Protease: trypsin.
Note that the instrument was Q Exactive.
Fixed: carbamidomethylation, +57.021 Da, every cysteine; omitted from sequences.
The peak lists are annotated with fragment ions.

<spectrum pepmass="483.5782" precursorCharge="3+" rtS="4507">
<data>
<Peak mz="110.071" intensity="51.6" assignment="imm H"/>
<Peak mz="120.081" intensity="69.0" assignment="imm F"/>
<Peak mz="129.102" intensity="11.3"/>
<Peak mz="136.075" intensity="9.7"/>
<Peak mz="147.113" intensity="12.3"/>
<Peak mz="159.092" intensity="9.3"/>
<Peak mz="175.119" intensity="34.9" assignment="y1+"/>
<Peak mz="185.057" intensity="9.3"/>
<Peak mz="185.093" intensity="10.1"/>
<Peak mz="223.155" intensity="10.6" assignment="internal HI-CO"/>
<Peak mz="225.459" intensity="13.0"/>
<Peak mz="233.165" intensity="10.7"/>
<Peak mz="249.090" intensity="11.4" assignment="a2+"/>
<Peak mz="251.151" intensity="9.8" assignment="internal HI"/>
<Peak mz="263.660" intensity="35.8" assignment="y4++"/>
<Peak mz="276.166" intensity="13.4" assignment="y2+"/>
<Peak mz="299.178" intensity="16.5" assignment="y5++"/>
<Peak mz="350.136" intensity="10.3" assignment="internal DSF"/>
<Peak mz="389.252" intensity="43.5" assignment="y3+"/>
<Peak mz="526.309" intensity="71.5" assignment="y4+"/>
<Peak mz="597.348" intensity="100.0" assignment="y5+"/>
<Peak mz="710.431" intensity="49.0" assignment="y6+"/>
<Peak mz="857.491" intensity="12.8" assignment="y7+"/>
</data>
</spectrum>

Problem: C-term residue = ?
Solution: Arginine (R)

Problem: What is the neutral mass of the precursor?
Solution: 1447.713 Da, found by subtracting 1.00728 from the m/z and multiplying the difference by 3.

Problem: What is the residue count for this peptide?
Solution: Peptide length = 12 residues.

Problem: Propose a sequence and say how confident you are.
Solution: M[+15.9949]ELDSFIAHITR
P(correct): 0.99

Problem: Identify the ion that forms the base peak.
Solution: The peak at m/z 597.348 is assigned to y5+, which represents the last 5 residues (AHITR), charge 1+.